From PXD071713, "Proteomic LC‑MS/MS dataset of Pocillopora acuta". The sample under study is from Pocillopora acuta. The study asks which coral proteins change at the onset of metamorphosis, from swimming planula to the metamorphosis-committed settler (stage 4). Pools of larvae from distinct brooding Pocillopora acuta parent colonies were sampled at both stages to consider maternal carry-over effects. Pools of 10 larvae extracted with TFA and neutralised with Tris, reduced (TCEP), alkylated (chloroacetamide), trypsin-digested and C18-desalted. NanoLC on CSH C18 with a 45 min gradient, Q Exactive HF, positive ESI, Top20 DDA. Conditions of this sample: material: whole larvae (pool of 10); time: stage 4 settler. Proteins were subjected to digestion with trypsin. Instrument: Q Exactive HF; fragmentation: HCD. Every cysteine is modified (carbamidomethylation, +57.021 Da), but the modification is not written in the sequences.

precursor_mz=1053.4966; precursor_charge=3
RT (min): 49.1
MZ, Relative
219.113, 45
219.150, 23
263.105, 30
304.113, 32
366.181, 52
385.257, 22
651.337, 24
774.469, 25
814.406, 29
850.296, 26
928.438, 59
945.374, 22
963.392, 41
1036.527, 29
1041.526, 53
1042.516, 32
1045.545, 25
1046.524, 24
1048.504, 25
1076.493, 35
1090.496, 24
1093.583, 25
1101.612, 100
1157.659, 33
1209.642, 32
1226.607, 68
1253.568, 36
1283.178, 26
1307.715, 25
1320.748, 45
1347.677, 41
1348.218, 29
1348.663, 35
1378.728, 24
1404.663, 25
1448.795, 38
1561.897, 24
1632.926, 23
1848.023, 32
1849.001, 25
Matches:
1) M[Oxidation]TEEEVDLLLSGLEDNQGQINYEEFVK (0.90)
Modifications: oxidation on M1
Molecular formula: C136H212N32O52S
Theoretical neutral mass: 3157.4649 Da
Precursor error: +1.0 ppm
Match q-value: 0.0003
From protein: EF-hand domain-containing protein (pdam_00015538, A0A3M6UFX6)
Position in protein: 103-129
Fragment ions: y5 651.337, y6 814.406, y7 928.438, y8 1041.526, y10 1226.607, b8 963.392, b9 1076.493, b8-H2O 945.374